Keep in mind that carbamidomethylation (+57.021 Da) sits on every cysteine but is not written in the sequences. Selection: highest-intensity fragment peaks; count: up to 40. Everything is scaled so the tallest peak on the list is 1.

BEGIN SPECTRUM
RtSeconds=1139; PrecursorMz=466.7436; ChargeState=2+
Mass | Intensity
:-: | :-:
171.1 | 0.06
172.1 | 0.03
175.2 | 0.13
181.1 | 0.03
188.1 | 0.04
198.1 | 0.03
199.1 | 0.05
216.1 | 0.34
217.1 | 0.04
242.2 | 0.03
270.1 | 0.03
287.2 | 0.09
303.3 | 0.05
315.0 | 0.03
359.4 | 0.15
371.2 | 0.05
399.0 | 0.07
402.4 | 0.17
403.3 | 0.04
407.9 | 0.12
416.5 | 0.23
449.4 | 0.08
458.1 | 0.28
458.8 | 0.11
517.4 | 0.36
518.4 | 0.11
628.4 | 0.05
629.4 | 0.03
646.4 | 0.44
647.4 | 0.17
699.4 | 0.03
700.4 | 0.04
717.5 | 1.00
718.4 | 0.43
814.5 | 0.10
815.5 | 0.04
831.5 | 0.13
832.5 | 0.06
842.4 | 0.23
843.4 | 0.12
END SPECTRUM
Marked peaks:
ion	m/z
y1	175.2
a2	188.1
b2-H2O	198.1
b2-NH3	199.1
b2	216.1
b3-NH3	270.1
b3	287.2
y2	303.3
y6++	359.4
y3	416.5
parent-H2O++	458.1
y4	517.4
y4 isotope	518.4
y5-H2O	628.4
y5	646.4
y5 isotope	647.4
y6-H2O	699.4
y6-NH3	700.4
y6	717.5
y6 isotope	718.4
Best hit: SQAETLQR (very high, 99%)
Mods: none
Chemical formula: C37H65N13O15
Calculated mass: 931.4723 Da
Explained intensity: 72%
Cleavages seen: 6 of 7
Observed mass: 931.473 Da
Order not fixed by the main ion series: S1-Q2

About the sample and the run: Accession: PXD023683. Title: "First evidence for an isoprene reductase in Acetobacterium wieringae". Sample conditions: organism: enrichment culture (Acetobacterium wieringae and Comamonas sp.); material: cells; medium: H2/bicarbonate minimal medium; treatment: isoprene; time: 10 days. Digestion enzyme: trypsin. Run on Orbitrap Fusion Lumos, fragmented with HCD. Fragment tolerance: 0.5 m/z.